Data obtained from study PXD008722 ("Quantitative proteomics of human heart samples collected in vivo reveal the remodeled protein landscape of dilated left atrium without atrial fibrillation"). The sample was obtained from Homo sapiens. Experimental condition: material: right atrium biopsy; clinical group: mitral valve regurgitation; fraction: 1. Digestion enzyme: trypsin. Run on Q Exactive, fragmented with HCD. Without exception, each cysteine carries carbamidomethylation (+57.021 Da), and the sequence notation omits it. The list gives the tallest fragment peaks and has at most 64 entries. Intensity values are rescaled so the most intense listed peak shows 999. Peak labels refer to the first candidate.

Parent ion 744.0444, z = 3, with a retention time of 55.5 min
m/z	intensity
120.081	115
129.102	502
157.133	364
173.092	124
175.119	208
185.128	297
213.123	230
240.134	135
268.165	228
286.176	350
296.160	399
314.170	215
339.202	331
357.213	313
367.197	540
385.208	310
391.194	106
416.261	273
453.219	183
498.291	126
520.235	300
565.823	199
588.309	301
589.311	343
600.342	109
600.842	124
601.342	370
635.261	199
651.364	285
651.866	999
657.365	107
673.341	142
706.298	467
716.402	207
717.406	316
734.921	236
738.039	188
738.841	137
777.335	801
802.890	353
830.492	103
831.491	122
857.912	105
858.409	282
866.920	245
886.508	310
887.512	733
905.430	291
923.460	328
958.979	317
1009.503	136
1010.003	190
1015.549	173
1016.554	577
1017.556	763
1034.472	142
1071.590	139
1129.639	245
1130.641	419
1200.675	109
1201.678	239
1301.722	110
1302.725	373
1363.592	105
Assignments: 175.119 (y1) | 391.194 (y3) | 520.235 (y4) | 635.261 (y5) | 706.298 (y6) | 777.335 (y7) | 905.430 (y8) | 453.219 (y8++) | 1034.472 (y9) | 1363.592 (y12) | 738.841 (y13++) | 802.890 (y14++) | 866.920 (y15++) | 923.460 (y16++) | 958.979 (y17++) | 1009.503 (y18++) | 673.341 (y18+++) | 213.123 (b2) | 314.170 (b3) | 385.208 (b4) | 498.291 (b5) | 857.912 (y15-H2O++) | 858.409 (y15-NH3++) | 296.160 (b3-H2O) | 367.197 (b4-H2O) | 185.128 (a2) | 286.176 (a3) | 357.213 (a4) | 738.039 (precursor-H2O+++) | 173.092 (int AT) | 1010.003 (y18++ 13C)
Suggested sequence: (fo)-LATALQKLEEAEKAADESER
Confidence: probable, 85%
Runners-up: another sequence or form (unlikely, 15%)
Matched intensity: 45%
Neutral mass: 2229.111 Da
Order not fixed by the main ion series: L1-A2, E9-A11, S18-E19